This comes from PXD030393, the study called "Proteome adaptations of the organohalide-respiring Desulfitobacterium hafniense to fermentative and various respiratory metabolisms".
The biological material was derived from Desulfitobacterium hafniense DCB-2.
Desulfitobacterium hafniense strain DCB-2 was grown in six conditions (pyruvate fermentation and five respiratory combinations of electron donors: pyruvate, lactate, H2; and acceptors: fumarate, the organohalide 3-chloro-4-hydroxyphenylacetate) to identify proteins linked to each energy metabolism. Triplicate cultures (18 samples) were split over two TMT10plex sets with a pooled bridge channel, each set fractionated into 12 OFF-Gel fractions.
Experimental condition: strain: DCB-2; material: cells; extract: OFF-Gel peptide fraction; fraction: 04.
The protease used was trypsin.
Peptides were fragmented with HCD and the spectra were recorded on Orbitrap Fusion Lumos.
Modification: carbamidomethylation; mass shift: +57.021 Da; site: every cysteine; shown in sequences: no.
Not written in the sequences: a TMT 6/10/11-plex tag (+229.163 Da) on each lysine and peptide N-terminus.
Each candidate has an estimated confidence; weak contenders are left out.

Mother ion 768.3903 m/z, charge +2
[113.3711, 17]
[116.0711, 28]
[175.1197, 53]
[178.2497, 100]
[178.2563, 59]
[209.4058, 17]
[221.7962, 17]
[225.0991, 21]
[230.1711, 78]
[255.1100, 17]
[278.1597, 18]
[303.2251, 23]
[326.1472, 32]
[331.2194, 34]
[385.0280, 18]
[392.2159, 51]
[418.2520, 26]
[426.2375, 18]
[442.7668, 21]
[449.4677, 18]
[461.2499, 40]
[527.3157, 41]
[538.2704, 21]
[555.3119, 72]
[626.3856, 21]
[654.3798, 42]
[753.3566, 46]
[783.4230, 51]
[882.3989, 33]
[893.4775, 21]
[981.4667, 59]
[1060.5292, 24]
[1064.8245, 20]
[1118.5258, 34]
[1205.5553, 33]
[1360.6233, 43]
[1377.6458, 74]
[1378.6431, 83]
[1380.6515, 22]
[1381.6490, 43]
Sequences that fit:
1. TSHVEYETANR (firm)
PTMs: only the fixed ones
Monoisotopic mass: 1534.7579 Da
Precursor mass error: +5.3 ppm
Share of listed intensity explained: 52%
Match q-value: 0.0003
Species: Desulfitobacterium hafniense
Precursor neutral mass: 1534.766 Da
Fragment matches: 175.1197 = y1, 225.0991 = internal SH, 230.1711 = intact tag, 303.2251 = a1, 331.2194 = b1, 392.2159 = b5++, 418.2520 = b2, 461.2499 = y4, 527.3157 = a3, 538.2704 = b7++, 555.3119 = b3, 626.3856 = a4, 654.3798 = b4, 753.3566 = y6, 783.4230 = b5, 882.3989 = y7, 981.4667 = y8, 1118.5258 = y9, 1205.5553 = y10